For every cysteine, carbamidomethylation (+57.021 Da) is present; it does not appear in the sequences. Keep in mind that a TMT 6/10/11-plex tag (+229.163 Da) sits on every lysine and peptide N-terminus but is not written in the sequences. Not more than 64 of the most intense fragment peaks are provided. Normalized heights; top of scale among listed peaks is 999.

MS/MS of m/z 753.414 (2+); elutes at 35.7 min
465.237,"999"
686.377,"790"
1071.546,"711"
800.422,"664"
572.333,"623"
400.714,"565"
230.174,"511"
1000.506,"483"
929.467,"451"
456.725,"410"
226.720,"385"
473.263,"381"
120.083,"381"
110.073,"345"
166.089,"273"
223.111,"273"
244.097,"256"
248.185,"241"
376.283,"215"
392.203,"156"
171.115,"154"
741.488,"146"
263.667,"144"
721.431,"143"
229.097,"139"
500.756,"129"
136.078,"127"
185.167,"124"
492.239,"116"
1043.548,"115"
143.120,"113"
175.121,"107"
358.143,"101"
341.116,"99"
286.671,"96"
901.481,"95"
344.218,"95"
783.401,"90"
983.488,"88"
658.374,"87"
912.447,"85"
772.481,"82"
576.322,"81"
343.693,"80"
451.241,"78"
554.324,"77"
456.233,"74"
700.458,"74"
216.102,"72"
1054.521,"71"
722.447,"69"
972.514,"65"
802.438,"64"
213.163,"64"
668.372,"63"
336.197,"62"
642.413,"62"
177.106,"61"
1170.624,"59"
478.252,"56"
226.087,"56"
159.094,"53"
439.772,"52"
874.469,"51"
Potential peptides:
#1 NEVNNEAAVLGF, 90%
Theoretical neutral mass: 1504.7725 Da
Cleavages seen: 11 of 11
Observed mass: 1504.813 Da
Order not shown by the fragments: none
Peak assignments:
686.377,b4
1071.546,b8
800.422,b5
572.333,b3
230.174,whole tag
1000.506,b7
929.467,b6
473.263,b2
120.083,immonium F
166.089,y1
223.111,y2
244.097,internal NE
171.115,internal AV
229.097,internal NN
185.167,internal VL-CO
1043.548,a8
143.120,internal AV-CO
358.143,internal NNE
901.481,a6
344.218,b1
783.401,b5-NH3
658.374,a4
912.447,b6-NH3
554.324,b3-H2O
456.233,b2-NH3
216.102,internal NE-CO
1054.521,b8-NH3
972.514,a7
213.163,internal VL
668.372,b4-H2O
336.197,y3
1170.624,b9
226.087,internal NE-H2O

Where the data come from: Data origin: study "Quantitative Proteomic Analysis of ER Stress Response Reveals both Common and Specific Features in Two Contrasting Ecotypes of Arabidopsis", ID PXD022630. Sample origin: Arabidopsis thaliana. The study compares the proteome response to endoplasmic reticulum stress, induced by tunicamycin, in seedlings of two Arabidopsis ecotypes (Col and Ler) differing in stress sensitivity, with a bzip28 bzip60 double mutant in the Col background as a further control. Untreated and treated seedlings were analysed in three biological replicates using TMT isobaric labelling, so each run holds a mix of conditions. Sample details: material: whole seedlings. Protease for the digest: trypsin. The peptide ions were fragmented by HCD; the mass spectrometer was Q Exactive.